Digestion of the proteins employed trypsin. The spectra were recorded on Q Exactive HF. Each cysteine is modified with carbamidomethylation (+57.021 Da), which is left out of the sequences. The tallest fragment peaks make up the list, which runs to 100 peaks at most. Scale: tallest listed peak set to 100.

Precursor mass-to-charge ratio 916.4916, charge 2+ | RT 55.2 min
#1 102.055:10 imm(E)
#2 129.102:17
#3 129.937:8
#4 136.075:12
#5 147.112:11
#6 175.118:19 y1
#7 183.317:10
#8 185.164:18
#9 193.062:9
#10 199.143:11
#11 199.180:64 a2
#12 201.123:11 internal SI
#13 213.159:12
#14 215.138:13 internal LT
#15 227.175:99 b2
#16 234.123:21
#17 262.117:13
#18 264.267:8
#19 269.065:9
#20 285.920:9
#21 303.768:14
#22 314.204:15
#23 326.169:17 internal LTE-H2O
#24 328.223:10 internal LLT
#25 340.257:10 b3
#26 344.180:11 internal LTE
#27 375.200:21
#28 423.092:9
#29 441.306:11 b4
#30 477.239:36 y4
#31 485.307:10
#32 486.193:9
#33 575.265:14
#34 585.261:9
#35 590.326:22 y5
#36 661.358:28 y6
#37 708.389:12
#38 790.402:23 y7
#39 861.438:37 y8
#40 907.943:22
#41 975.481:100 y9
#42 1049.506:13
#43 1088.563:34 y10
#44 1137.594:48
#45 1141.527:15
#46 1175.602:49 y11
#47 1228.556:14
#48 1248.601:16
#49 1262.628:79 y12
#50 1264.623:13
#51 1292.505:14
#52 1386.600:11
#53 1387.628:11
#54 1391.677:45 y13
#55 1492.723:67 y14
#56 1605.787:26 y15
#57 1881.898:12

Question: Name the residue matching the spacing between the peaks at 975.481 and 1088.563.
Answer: Gap 113.082: leucine or isoleucine (L/I), residue mass 113.084.

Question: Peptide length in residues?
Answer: Length: 17 residues.

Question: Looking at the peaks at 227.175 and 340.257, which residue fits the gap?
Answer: For a gap of 113.082, the match is leucine or isoleucine (L/I), with residue mass 113.084.

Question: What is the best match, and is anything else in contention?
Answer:
1) ILLTESSINAEAINTSR: 99%

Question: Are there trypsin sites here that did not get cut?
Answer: Missed sites: 0.

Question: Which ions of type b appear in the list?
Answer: b2, b3 and b4.

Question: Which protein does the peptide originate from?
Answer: Rabankyrin-5-like (LOC116297181, A0A6P8I0Z8, Actinia tenebrosa), residues 1149 to 1165.